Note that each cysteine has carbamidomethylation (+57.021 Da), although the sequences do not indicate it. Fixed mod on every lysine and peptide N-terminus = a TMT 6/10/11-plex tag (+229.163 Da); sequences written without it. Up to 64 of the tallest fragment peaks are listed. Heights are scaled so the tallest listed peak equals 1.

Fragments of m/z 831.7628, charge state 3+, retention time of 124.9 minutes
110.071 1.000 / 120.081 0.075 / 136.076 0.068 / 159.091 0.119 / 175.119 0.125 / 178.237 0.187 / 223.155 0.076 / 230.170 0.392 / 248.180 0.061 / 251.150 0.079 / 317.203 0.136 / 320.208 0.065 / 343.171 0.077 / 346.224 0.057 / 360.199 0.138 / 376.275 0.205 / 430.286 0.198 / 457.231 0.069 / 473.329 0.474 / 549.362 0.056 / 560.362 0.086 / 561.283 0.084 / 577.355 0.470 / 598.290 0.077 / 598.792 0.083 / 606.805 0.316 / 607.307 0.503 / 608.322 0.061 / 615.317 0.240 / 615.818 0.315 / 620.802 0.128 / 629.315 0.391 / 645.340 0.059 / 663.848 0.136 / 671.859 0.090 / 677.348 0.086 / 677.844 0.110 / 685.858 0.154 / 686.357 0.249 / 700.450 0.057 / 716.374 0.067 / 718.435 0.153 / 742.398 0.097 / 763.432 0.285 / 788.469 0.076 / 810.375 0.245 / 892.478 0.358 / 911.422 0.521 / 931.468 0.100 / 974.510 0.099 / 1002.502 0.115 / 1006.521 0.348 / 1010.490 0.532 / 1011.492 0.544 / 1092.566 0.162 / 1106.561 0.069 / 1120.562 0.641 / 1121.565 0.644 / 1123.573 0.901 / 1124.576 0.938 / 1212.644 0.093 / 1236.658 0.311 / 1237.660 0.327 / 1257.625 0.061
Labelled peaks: 110.071 -> Imm-H | 1124.576 -> y10 M+1 | 1123.573 -> y10 | 1121.565 -> b7 M+1 | 1120.562 -> b7 | 1011.492 -> y9 M+1 | 1010.490 -> y9 | 911.422 -> y8 | 577.355 -> b3 | 230.170 -> cleaved tag | 629.315 -> b8++ | 892.478 -> b5 | 1006.521 -> b6 | 1237.660 -> y11 M+1 | 1236.658 -> y11 | 763.432 -> b4 | 686.357 -> b9++ M+1 | 810.375 -> y7 | 430.286 -> b2 | 1092.566 -> a7 | 685.858 -> b9++ | 360.199 -> y3 | 317.203 -> b1 | 620.802 -> b8-NH3++ | 175.119 -> y1 | 159.091 -> Imm-W | 677.844 -> b9-NH3++ M+1 | 742.398 -> b10++ | 677.348 -> b9-NH3++ | 251.150 -> internal HL | 343.171 -> y3-NH3 | 223.155 -> internal HL-CO | 120.081 -> Imm-F | 136.076 -> Imm-Y | 1257.625 -> b8 | 549.362 -> a3
Rank 1: SLFWENNHLLVTSYAENAR (secure, 99%)
Mods: only the fixed ones
Error: +0.6 ppm
Explained intensity: 73%
Backbone bonds with an ion: 14 of 18
Taxon: Felis catus
Order not fixed by the main ion series: S13-E16, N17-A18
Probable second peptide in the scan: AAESGAQSAPLPLEGVDISPK (3+), giving 376.275 -> y1 | 473.329 -> y2 | 560.362 -> y3 | 645.340 -> b5 | 716.374 -> b6 | 788.469 -> y5 | 931.468 -> b8 | 1002.502 -> b9 | 1212.644 -> b11

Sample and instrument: Sample species: Felis catus. The proteins were cleaved with trypsin. MS used: Orbitrap Fusion Lumos.